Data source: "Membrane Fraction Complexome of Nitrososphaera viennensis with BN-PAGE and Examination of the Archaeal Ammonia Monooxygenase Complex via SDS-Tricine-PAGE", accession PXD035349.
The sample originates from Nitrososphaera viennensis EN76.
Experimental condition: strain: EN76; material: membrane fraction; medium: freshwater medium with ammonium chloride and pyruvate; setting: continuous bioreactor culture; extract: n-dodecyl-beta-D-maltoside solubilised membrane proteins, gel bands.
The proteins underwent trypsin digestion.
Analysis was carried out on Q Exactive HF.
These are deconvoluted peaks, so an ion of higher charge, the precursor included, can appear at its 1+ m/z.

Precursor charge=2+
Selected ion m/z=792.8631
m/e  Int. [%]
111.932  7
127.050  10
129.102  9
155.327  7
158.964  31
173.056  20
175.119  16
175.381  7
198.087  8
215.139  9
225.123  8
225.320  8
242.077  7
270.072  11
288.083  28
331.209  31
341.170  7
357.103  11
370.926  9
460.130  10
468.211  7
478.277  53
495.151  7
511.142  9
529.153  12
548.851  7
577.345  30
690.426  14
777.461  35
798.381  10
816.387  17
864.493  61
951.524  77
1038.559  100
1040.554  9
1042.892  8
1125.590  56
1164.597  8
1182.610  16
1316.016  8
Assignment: DGDDGSSSSSIVFGVR
How sure: 99%
Mods: none; Elemental formula: C64H101N19O28; Mass error: +3.3 ppm; Cleavages seen: 13 of 15; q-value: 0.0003; Protein match: histidine kinase (NVIE_026350, A0A060HK76); Residues: 694-709; Protein's organism: Nitrososphaera viennensis; Order not shown by the fragments: D1-G2, G14-V15
Fragment assignments:
y10	1038.559
y9	951.524
y8	864.493
y11	1125.590
y4	478.277
y7	777.461
y3	331.209
y5	577.345
b3	288.083
b2	173.056
y12	1182.610
y1	175.119
y6	690.426
b6-18	529.153
b3-18	270.072
b5	460.130
y12-18	1164.597